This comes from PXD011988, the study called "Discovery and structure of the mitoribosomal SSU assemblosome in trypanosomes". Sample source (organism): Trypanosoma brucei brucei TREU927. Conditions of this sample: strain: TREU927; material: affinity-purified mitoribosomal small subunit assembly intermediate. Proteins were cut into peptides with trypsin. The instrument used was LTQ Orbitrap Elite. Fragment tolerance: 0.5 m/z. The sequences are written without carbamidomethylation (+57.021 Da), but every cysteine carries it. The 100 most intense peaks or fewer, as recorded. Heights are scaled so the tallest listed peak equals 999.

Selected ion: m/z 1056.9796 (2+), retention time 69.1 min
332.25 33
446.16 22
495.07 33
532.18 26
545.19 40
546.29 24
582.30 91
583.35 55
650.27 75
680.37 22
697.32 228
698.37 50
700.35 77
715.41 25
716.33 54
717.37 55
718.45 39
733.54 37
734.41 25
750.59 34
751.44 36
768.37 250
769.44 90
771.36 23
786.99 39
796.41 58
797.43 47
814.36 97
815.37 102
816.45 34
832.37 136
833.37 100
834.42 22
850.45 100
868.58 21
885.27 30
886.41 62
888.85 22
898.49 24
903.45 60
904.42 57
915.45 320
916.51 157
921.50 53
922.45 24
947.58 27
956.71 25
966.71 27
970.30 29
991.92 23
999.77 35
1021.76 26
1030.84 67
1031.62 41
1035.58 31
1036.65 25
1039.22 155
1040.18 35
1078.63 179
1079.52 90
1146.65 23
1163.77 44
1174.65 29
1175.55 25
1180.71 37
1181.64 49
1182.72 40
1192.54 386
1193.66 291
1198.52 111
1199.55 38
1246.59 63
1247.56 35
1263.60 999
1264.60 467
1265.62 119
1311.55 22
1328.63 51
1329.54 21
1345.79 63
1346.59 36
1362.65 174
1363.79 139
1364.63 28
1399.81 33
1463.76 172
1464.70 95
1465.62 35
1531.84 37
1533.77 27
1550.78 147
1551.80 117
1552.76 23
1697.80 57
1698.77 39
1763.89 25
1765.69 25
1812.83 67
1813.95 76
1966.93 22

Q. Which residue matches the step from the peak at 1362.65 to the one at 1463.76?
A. The spacing comes out at 101.11. That corresponds to threonine (T), residue mass 101.05.

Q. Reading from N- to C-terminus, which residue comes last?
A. Lysine, symbol K.

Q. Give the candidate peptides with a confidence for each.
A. NSVDFSTVANYFADSYGQK
Confidence: 99%

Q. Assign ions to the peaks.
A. y3 (332.25) | b5-H2O (545.19) | y5 (582.30) | b6 (650.27) | y6-NH3 (680.37) | y6 (697.32) | y6 iso1 (698.37) | y7 (768.37) | y7 iso1 (769.44) | b8-H2O (832.37) | b8 (850.45) | b9-H2O (903.45) | y8 (915.45) | y8 iso1 (916.51) | b9 (921.50) | b9 iso1 (922.45) | b10 (1035.58) | b10 iso1 (1036.65) | y9 (1078.63) | y9 iso1 (1079.52) | y10 (1192.54) | y10 iso1 (1193.66) | b11 (1198.52) | b11 iso1 (1199.55) | y11-NH3 (1246.59) | y11-NH3 iso1 (1247.56) | y11 (1263.60) | y11 iso1 (1264.60) | b12-NH3 (1328.63) | b12-NH3 iso1 (1329.54) | y12 (1362.65) | y12 iso1 (1363.79) | y13 (1463.76) | y13 iso1 (1464.70) | y14-NH3 (1533.77) | y14 (1550.78) | y14 iso1 (1551.80) | y15 (1697.80) | y15 iso1 (1698.77) | b16-H2O (1763.89) | y16 (1812.83) | y16 iso1 (1813.95) | b18 (1966.93)

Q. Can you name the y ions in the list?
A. y3, y5, y6, y7, y8, y9, y10, y11, y12, y13, y14, y15 and y16.

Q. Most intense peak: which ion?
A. mz=1263.60; ion=y11; description=the last 11 residues (ANYFADSYGQK), charge 1+

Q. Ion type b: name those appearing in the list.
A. b6, b8, b9, b10, b11 and b18.